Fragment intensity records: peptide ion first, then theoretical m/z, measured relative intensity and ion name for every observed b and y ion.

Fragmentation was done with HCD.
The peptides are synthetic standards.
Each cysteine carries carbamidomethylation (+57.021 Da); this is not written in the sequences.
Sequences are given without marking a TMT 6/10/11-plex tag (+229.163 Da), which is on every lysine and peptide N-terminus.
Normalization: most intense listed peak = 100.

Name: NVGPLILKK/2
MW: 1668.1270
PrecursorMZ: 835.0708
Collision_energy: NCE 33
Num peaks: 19
344.2131 95 b1
376.2757 35 y1
443.2816 100 b2
500.3030 54 b3
585.4229 25 y6²⁺
613.9337 31 y7²⁺
647.4366 30 b8²⁺
663.4679 33 y8²⁺
710.4398 22 b5
733.5336 38 y2
823.5239 41 b6
846.6177 52 y3
936.6080 21 b7
959.7018 19 y4
1072.7858 7 y5
1169.8386 37 y6
1226.8601 89 y7
1293.8658 11 b8
1325.9285 29 y8

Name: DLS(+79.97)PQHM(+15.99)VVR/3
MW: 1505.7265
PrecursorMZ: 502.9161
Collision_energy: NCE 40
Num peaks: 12
175.1190 100 y1
274.1874 20 y2
329.1787 24 y5²⁺
345.1971 93 b1
373.2558 68 y3
441.7343 9 y7²⁺
458.2812 35 b2
494.2285 11 b6²⁺
520.2912 29 y4
657.3501 27 y5
785.4087 5 y6
850.3909 10 b5

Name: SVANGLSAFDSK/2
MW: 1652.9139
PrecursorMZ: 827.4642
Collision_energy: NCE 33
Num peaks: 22
317.2022 35 b1
376.2757 14 y1
416.2707 34 b2
463.3078 100 y2
487.3078 26 b3
578.3347 14 y3
601.3507 20 b4
658.3721 17 b5
725.4031 13 y4
771.4562 20 b6
796.4402 12 y5
858.4882 12 b7
883.4723 22 y6
929.5254 8 b8
996.5563 4 y7
1053.5778 10 y8
1076.5938 5 b9
1167.6207 9 y9
1191.6207 24 b10
1238.6578 11 y10
1278.6527 3 b11
1337.7262 4 y11

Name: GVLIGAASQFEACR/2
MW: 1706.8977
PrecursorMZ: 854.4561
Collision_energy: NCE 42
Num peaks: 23
175.1190 56 y1
287.1917 81 b1
335.1496 8 y2
386.2601 100 b2
406.1867 32 y3
499.3441 65 b3
535.2293 5 y4
612.4282 20 b4
669.4497 27 b5
682.2977 5 y5
740.4868 21 b6
810.3563 2 y6
811.5239 11 b7
897.3883 4 y7
898.5559 5 b8
968.4254 4 y8
1026.6145 4 b9
1039.4625 3 y9
1096.4840 13 y10
1209.5681 7 y11
1302.7255 1 b11
1322.6521 6 y12
1421.7206 1 y13

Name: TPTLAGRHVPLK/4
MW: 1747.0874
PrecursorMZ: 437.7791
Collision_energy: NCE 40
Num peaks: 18
293.7099 10 y3²⁺
331.2179 58 b1
376.2757 100 y1
388.2346 3 b9³⁺
463.7847 57 b7²⁺
489.3598 61 y2
529.3184 29 b3
532.3141 21 b8²⁺
553.8535 22 y8²⁺
581.8483 6 b9²⁺
586.4125 44 y3
610.3954 5 y9²⁺
642.4024 10 b4
685.4810 3 y4
713.4395 10 b5
770.4610 7 b6
822.5399 2 y5
926.5621 5 b7

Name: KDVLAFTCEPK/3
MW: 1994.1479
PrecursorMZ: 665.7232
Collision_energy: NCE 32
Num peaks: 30
237.1679 8 y2²⁺
294.2177 3 b1²⁺
351.7312 50 b2²⁺
376.2757 11 y1
381.7045 4 y4²⁺
401.2654 24 b3²⁺
432.2284 3 y5²⁺
457.8074 41 b4²⁺
473.3285 100 y2
493.3260 70 b5²⁺
505.7625 1 y6²⁺
566.8602 50 b6²⁺
602.3711 18 y3
617.3840 35 b7²⁺
697.3994 15 b8²⁺
702.4550 4 b2
761.9207 43 b9²⁺
762.4017 50 y4
801.5234 3 b3
810.4470 1 b10²⁺
863.4494 23 y5
914.6075 5 b4
985.6447 8 b5
1010.5178 12 y6
1081.5549 8 y7
1132.7130 5 b6
1194.6390 3 y8
1233.7607 3 b7
1293.7074 4 y9
1522.8340 1 b9

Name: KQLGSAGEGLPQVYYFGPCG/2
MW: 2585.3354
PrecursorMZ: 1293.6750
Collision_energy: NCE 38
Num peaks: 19
236.0699 45 y2
333.1227 100 y3
390.1442 40 y4
537.2126 12 y5
587.4281 36 b1
700.4191 99 b10²⁺
715.4867 31 b2
748.9455 7 b11²⁺
812.9748 57 b12²⁺
828.5707 19 b3
862.5090 20 b13²⁺
885.5922 14 b4
972.6243 16 b5
1043.6614 12 b6
1100.6829 9 b7
1229.7255 26 b8
1286.7468 43 b9
1399.8309 39 b10
1624.9423 8 b12

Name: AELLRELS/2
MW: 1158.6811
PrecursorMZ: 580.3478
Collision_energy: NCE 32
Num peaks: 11
106.0499 5 y1
219.1339 11 y2
301.2073 10 b1
406.7632 51 b5²⁺
430.2499 31 b2
471.2845 81 b6²⁺
527.8265 100 b7²⁺
543.3340 43 b3
656.4180 27 b4
730.4457 18 y6
859.4883 14 y7

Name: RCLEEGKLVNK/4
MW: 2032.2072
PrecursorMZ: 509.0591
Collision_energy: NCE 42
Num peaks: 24
193.6393 16 b1²⁺
273.6546 8 b2²⁺
330.1967 6 b3²⁺
376.2757 53 y1
386.2713 12 b1
394.7180 18 b4²⁺
444.5884 16 b7³⁺
459.2393 16 b5²⁺
482.2831 16 b8³⁺
487.7500 8 b6²⁺
490.3187 100 y2
515.3058 18 b9³⁺
530.3682 10 y5²⁺
553.3202 6 b10³⁺
558.8789 33 y6²⁺
589.3871 67 y3
623.4002 41 y7²⁺
666.3789 18 b7²⁺
687.9215 12 y8²⁺
702.4711 27 y4
722.9210 12 b8²⁺
744.4635 10 y9²⁺
788.4286 8 b4
974.4927 12 b6

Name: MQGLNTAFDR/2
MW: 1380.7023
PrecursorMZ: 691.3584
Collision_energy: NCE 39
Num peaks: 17
175.1190 100 y1
290.1459 5 y2
361.2107 26 b1
437.2143 3 y3
489.2693 14 b2
508.2514 6 y4
546.2907 21 b3
609.2991 5 y5
659.3748 19 b4
723.3420 5 y6
773.4177 18 b5
836.4261 2 y7
874.4654 8 b6
893.4476 10 y8
945.5025 8 b7
1021.5061 9 y9
1207.5979 11 b9

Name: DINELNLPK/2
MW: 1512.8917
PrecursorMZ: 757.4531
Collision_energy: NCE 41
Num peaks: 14
345.1971 97 b1
376.2757 25 y1
458.2812 23 b2
473.3285 100 y2
572.3242 35 b3
586.4125 9 y3
700.4555 5 y4
701.3668 64 b4
813.5396 3 y5
814.4508 25 b5
928.4937 37 b6
942.5822 1 y6
1041.5778 5 b7
1056.6251 1 y7

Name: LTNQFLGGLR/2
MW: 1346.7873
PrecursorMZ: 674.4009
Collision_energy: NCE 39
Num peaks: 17
175.1190 100 y1
343.2543 63 b1
345.2245 7 y3
402.2459 16 y4
444.3019 19 b2
515.3300 9 y5
558.3448 15 b3
662.3984 9 y6
686.4034 41 b4
790.4570 6 y7
833.4719 27 b5
904.4999 10 y8
946.5559 10 b6
1003.5774 8 b7
1005.5476 32 y9
1060.5989 14 b8
1173.6830 8 b9

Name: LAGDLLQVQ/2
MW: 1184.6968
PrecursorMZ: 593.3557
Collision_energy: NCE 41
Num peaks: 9
147.0764 27 y1
246.1448 9 y2
343.2543 8 b1
414.2914 6 b2
471.3128 3 b3
586.3398 100 b4
699.4238 72 b5
812.5079 30 b6
940.5665 11 b7